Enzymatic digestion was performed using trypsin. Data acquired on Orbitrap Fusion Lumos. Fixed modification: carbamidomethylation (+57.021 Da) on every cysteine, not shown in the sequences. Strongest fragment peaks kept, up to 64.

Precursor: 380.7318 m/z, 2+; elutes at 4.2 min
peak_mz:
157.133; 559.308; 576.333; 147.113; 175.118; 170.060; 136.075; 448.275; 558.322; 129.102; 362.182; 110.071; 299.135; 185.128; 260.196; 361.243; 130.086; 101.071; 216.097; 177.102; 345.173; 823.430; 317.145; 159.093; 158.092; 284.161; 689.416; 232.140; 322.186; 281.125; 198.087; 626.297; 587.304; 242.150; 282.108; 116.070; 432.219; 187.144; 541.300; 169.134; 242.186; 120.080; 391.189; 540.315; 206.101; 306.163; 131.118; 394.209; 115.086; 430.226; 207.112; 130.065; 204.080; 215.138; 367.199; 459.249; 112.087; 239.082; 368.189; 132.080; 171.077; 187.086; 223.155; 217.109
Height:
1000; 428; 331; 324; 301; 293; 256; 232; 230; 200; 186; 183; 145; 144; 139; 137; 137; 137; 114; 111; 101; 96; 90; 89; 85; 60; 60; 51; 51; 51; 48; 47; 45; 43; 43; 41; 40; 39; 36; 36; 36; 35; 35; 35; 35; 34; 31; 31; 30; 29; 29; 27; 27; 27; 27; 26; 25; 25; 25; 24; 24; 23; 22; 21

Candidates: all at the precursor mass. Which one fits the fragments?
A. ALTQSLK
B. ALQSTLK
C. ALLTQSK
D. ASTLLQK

B, peptide ALQSTLK. For the b and y ions, the match counts are 5 for A, 7 for B, 4 for C and 2 for D.

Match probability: 99%
Marked peaks: 157.133 -> a2+, 559.308 -> y5-NH3+, 576.333 -> y5+, 147.113 -> y1+, 448.275 -> y4+, 558.322 -> y5-H2O+, 129.102 -> y1-H2O+, 299.135 -> internal-QST-H2O, 185.128 -> b2+, 260.196 -> y2+, 361.243 -> y3+, 130.086 -> y1-NH3+, 101.071 -> imm. Q, 216.097 -> internal-QS, 317.145 -> internal-QST, 689.416 -> y6+, 198.087 -> internal-QS-H2O, 242.150 -> internal-LQ, 187.144 -> internal-TL-CO, 242.186 -> y2-H2O+, 430.226 -> internal-LQST, 215.138 -> internal-TL